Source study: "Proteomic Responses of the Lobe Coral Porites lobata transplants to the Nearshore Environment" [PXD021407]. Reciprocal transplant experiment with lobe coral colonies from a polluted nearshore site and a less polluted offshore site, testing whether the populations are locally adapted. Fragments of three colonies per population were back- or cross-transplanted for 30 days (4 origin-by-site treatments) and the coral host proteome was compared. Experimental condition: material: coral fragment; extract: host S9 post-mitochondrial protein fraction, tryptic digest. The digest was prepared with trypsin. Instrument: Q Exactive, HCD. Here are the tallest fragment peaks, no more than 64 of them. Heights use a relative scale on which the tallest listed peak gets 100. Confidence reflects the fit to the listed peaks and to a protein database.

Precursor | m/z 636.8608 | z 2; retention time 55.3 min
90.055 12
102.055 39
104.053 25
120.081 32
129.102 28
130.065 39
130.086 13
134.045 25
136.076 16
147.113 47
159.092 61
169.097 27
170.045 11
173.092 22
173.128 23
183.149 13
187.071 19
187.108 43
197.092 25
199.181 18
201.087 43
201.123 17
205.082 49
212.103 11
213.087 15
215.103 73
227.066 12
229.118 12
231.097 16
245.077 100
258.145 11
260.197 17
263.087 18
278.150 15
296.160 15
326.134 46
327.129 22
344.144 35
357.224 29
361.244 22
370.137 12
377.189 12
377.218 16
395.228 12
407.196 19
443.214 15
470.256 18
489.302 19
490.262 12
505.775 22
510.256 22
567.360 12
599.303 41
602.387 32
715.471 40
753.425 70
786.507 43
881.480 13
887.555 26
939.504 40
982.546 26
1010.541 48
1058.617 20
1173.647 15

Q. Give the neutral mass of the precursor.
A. 1271.707 Da, where the mass equals 2 times (m/z − 1.00728).

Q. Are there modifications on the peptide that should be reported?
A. Yes: deamidation on N2.

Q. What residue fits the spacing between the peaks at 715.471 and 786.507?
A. Observed 71.036, residue mass 71.037, matched to alanine (A).

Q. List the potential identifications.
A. VN(deam)GNTALLQTLK
Chance of being right: 99%

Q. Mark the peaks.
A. b2 at 215.103, y1 at 147.113, a2 at 187.108, y7 at 786.507, y6 at 715.471, y5 at 602.387, y1-H2O at 129.102, y8 at 887.555, b2-H2O at 197.092, y3 at 361.244, y10 at 1058.617, y4 at 489.302, y2 at 260.197, y11 at 1173.647, y1-NH3 at 130.086

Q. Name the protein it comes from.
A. propionyl-CoA carboxylase (PLOB_00015632, A0ABN8R784), residues 595 to 606.

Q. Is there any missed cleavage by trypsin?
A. Missed sites: 0.

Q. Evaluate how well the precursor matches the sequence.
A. Using the theoretical m/z of 636.8615, one obtains an error of -1.2 ppm.